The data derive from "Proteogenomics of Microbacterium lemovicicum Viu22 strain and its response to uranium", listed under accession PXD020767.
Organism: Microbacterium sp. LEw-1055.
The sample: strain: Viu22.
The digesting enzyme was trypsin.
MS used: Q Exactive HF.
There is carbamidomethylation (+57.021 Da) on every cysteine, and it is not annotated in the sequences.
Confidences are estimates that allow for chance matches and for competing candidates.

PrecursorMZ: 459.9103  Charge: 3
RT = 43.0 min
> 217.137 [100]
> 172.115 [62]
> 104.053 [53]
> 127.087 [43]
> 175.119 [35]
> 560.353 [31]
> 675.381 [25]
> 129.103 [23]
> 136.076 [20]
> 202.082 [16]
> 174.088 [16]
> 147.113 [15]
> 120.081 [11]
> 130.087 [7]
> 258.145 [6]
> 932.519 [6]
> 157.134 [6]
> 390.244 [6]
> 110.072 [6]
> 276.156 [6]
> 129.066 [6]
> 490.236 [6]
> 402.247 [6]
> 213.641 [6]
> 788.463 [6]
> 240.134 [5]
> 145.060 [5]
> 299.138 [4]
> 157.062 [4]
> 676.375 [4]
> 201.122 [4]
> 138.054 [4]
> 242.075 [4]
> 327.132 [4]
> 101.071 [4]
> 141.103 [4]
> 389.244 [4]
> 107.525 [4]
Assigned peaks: 175.119 y(1), 390.244 y(3), 560.353 y(5), 675.381 y(6), 788.463 y(7), 932.519 y(9), 217.137 a(2), 145.060 internal-SG, 174.088 internal-NS-CO, 201.122 internal-SL, 202.082 internal-NS, 240.134 internal-GSL-H2O, 258.145 internal-GSL, 104.053 imm M
Top hit: MINSGSLDGLSKR
P(correct): 99%
Mods: none
Chemical formula: C56H100N18O20S
Theoretical neutral mass: 1376.7082 Da
Backbone bonds with an ion: 6 of 12
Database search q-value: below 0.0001
Observed mass: 1376.709 Da
Order not fixed by the main ion series: M1-S4, G5-S6, G9-L10, S11-K12